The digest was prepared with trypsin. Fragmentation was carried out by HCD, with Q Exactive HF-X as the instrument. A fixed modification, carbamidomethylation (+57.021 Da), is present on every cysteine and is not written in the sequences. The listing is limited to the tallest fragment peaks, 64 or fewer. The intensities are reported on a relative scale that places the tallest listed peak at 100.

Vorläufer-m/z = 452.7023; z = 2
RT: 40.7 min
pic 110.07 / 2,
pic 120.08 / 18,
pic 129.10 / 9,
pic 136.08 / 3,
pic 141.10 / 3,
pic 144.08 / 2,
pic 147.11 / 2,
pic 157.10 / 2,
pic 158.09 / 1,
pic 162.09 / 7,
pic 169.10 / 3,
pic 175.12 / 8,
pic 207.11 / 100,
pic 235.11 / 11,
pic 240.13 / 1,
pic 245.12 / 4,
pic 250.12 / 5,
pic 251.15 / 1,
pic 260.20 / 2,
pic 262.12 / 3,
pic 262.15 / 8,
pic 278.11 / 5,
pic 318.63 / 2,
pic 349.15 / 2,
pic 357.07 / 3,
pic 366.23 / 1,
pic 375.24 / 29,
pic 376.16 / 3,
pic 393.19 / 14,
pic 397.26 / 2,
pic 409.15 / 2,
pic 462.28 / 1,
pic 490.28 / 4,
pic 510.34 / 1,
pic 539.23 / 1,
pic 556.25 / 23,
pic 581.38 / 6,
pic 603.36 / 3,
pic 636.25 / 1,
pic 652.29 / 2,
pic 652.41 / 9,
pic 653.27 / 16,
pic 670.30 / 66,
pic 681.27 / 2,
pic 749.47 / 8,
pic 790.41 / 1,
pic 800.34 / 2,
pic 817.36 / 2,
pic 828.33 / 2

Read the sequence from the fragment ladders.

Precursor: m/z 452.7023; charge: 2+; neutral mass: 903.390 Da.

y-ion series, C-terminus onward, starting at 19.018 (water plus a proton):
y1 175.12: +156.10 = R
y2 262.15: +87.03 = S
y3 393.19: +131.04 = M
y4 556.25: +163.06 = Y
y5 670.30: +114.05 = N
y6 817.36: +147.06 = F
Gap from the last y ion to MH+: 87.04 = S

b series, reading in from the N-terminus, initial value a proton (1.007):
b2 235.11: +234.10 = a gap that could be A + Y, or F + S, or H + P
b3 349.15: +114.04 = N

The peptide SFNYMSR is the match, with a theoretical mass of 903.391 Da.

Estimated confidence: very high, 99%
What each peak is: imm F (120.08); imm Y (136.08); y1-NH3 (158.09); y1 (175.12); a2 (207.11); b2 (235.11); y2-NH3 (245.12); int(NY-CO) (250.12); int(FN) (262.12); y2 (262.15); int(NY) (278.11); b3 (349.15); y3-NH3 (376.16); y3 (393.19); int(NYM) (409.15); y4-NH3 (539.23); y4 (556.25); y5-H2O (652.29); y5-NH3 (653.27); y5 (670.30); y6-NH3 (800.34); y6 (817.36)